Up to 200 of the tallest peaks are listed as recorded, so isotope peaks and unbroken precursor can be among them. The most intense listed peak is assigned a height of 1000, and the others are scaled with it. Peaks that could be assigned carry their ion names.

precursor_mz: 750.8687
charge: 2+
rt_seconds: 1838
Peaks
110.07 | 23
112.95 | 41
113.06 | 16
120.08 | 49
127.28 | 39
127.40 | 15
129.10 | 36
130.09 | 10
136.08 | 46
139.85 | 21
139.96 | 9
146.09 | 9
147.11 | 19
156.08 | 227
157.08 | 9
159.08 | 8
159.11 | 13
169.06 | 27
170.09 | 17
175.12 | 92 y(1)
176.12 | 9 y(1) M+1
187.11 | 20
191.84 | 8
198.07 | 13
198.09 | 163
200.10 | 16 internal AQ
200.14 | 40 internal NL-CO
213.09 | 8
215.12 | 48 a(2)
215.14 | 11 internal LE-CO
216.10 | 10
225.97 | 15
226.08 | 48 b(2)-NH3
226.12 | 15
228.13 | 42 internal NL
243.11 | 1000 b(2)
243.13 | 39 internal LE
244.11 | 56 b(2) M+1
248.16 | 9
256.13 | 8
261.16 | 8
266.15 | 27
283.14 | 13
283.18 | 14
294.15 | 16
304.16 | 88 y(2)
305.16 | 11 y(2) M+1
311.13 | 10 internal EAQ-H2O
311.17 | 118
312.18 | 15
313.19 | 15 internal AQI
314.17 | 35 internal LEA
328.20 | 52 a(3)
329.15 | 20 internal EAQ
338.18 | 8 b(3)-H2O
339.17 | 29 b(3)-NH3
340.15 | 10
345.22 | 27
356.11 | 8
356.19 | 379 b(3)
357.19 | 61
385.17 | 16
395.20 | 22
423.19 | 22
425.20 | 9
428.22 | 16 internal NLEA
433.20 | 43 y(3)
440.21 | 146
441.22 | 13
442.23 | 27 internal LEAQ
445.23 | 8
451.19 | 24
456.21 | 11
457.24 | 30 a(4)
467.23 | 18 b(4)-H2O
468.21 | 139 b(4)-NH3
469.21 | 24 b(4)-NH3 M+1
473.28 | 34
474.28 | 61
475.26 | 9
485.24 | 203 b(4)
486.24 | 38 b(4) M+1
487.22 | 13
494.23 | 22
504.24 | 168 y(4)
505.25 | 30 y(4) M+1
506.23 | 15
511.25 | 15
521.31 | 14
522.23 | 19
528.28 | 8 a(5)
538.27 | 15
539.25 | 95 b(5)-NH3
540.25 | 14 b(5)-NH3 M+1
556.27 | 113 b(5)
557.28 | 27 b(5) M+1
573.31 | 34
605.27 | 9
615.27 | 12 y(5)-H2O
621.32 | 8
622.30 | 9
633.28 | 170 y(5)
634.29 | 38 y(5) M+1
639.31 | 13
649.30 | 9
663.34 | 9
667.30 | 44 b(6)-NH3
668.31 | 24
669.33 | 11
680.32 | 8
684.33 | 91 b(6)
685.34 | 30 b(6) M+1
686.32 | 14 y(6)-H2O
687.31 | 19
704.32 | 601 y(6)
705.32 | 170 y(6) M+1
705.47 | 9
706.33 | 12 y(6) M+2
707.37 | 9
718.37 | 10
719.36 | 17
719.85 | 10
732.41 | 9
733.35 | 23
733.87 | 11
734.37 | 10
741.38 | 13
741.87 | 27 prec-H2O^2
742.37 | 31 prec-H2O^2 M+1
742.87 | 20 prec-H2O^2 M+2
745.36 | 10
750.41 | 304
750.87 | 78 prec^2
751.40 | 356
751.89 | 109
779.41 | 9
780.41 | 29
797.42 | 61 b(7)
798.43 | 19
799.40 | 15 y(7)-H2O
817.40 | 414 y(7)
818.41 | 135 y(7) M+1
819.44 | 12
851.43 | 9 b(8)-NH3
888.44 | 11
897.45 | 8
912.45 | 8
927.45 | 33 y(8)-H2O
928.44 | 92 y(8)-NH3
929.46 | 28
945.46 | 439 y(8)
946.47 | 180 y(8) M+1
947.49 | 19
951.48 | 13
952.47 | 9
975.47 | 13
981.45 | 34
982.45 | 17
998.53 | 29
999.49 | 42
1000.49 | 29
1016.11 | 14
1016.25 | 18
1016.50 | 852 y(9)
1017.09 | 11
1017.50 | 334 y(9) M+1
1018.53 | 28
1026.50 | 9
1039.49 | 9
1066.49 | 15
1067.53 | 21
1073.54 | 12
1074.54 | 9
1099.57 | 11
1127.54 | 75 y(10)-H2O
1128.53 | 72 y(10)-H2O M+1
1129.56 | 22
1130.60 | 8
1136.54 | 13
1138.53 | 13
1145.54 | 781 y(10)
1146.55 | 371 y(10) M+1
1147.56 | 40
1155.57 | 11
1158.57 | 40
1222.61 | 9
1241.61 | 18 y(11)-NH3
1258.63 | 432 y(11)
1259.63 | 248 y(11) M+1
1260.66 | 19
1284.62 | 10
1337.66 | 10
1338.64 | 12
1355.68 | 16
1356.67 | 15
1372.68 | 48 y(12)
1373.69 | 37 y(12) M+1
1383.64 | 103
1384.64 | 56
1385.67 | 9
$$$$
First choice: (cam)-ANLEAQIAEAEER [35%]
Measured neutral mass: 1499.723 Da

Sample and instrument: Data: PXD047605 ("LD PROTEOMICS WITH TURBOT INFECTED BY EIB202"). The specimen is from Scophthalmus maximus. Turbot were injected intraperitoneally with PBS, live Edwardsiella piscicida EIB202, or inactivated EIB202 to test how immune stimulation changes the liver lipid droplet proteome. Liver lipid droplets were isolated 48 hours after injection and analysed by label-free quantitative proteomics. Experimental condition: material: liver lipid droplets; time: 48 hours post-injection; treatment: PBS injection (control). The protease used was trypsin. Acquisition: HCD on Q Exactive HF.